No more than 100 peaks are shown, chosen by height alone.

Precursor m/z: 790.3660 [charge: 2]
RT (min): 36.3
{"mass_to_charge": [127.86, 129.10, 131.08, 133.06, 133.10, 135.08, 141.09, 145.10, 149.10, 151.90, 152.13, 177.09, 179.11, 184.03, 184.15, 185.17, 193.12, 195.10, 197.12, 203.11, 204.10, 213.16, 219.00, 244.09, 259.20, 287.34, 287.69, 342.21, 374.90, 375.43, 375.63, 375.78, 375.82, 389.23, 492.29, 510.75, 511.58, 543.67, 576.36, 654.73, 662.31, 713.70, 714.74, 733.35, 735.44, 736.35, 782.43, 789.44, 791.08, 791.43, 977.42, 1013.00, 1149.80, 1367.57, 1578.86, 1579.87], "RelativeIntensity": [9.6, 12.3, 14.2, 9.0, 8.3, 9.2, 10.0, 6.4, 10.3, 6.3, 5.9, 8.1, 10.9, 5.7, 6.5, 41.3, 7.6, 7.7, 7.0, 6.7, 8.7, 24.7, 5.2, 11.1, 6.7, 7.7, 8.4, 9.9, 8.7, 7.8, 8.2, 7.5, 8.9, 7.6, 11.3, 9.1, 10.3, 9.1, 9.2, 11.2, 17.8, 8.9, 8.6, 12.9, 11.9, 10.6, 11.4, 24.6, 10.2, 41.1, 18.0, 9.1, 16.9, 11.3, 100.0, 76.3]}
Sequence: LVENFDEASKNEAN
Estimated confidence: 0.99
Alternatives: none close
Modifications: none
Monoisotopic mass: 1578.7162 Da
Bond coverage: 7 of 13
Residues whose order the peaks leave open: L1-V2, N4-F5, D6-E7, S9-E12
Peak assignments:
133.06,y1
185.17,a2
204.10,y2
213.16,b2
342.21,b3
662.31,y6
733.35,y7
977.42,y9
1367.57,y12

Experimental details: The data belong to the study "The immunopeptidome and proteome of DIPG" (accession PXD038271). The sample was sourced from Homo sapiens. Immunopeptidomics of patient-derived diffuse intrinsic pontine glioma (DIPG) cell lines to find HLA class I-presented peptide targets for immunotherapy. Four HLA-A*02:01-positive cell lines were lysed and HLA complexes captured sequentially, first with the anti-HLA-A2 antibody BB7.2, then with the pan class I antibody W6/32, giving one run per antibody per line. Digestion protocol: none (no protease).